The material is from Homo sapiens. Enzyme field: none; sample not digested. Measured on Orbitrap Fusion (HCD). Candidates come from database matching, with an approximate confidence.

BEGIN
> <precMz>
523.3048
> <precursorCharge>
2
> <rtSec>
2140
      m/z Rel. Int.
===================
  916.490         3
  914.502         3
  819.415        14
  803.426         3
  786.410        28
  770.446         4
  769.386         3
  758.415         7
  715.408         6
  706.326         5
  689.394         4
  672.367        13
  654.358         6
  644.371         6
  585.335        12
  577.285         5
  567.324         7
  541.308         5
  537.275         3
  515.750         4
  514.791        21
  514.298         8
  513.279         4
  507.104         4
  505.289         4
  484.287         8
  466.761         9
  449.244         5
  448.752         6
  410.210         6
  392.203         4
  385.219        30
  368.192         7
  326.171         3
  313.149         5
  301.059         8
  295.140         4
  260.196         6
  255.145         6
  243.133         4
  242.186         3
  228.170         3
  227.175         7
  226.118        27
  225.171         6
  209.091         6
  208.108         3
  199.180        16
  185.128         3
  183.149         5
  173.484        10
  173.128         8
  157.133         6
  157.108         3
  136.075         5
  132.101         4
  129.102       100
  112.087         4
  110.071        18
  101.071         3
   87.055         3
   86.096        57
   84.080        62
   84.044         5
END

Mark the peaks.
132.10 = y1, 260.20 = y2, 385.22 = b3, 484.29 = b4, 585.34 = b5, 672.37 = b6, 786.41 = b7, 914.50 = b8, 242.19 = y2-H2O, 368.19 = b3-NH3, 567.32 = b5-H2O, 654.36 = b6-H2O, 769.39 = b7-NH3, 448.75 = b8-H2O(2+), 449.24 = b8-NH3(2+), 644.37 = a6, 758.42 = a7, 514.30 = precursor-H2O(2+), 514.79 = precursor-NH3(2+), 84.08 = imm(K-NH3), 86.10 = imm(L/I), 87.06 = imm(N), 112.09 = imm(R-NH3)

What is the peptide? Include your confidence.
RLDVTSNKL
Match confidence: 0.99

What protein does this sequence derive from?
Leucine-rich repeat and fibronectin type-III domain-containing protein 5 (LRFN5, Q96NI6), residues 199 to 207.